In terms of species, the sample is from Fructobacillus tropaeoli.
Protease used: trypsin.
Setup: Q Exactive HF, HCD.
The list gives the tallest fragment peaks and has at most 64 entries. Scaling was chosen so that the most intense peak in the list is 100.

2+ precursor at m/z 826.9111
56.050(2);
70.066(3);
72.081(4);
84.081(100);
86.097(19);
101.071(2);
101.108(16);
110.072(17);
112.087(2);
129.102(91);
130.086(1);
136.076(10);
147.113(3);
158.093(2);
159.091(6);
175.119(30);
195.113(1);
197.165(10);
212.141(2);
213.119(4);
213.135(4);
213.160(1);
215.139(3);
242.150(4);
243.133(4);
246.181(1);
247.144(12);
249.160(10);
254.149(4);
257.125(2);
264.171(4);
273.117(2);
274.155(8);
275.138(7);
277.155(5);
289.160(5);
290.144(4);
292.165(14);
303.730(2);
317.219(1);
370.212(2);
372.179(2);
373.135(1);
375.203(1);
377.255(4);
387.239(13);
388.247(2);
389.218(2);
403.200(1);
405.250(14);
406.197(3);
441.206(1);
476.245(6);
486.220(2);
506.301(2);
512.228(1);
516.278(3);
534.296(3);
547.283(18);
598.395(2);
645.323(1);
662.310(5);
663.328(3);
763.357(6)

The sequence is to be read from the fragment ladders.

Precursor: m/z 826.9111; charge: 2+; neutral mass: 1651.808 Da.

Beginning at water plus a proton (19.018), read the y ions from the C-terminus:
y1 175.119: +156.101 = R
y2 290.144: +115.025 = D
y3 389.218: +99.074 = V
y4 476.245: +87.027 = S
y5 547.283: +71.038 = A
y6 662.310: +115.027 = D
y7 763.357: +101.047 = T
Whole peptide (MH+) minus the last y ion: 889.46 = residues not identified by this step

b ladder, starting at 1.007 for a proton, read from the N-terminus:
b2 292.165: +291.158 = a gap that may be K + Y (this step gives no order)
b3 405.250: +113.085 = L/I
b4 534.296: +129.046 = E
b5 663.328: +129.032 = E

Joining the ladders at b 663.328 and y 763.357: 227.14 = a gap that may be A + R, or L/I + N, or Q + V (this step gives no order)

Combined: (291.158 Da)LEE(227.14 Da)TDASVDR. These steps give only the mass of each gap. Leu and Ile weigh the same, so both are written L.

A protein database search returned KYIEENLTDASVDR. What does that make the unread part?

291.158: KY, 291.158 by calculation
227.14: NL, 227.127 by calculation
Calculated mass 1651.805 Da; observed 1651.808 Da.

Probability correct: 0.99
What each peak is: immonium V at 72.081 | immonium K-NH3 at 84.081 | immonium L/I at 86.097 | a1 at 101.108 | immonium R-NH3 at 112.087 | immonium Y at 136.076 | y1-NH3 at 158.093 | y1 at 175.119 | a2 at 264.171 | y2-NH3 at 273.117 | b2-H2O at 274.155 | b2-NH3 at 275.138 | y2 at 290.144 | b2 at 292.165 | int IEE at 372.179 | int EEN at 373.135 | a3 at 377.255 | b3-H2O at 387.239 | y3 at 389.218 | b3 at 405.250 | int YIE at 406.197 | y4 at 476.245 | int IEEN at 486.220 | a4 at 506.301 | b4-H2O at 516.278 | b4 at 534.296 | y5 at 547.283 | b5-H2O at 645.323 | y6 at 662.310 | b5 at 663.328 | y7 at 763.357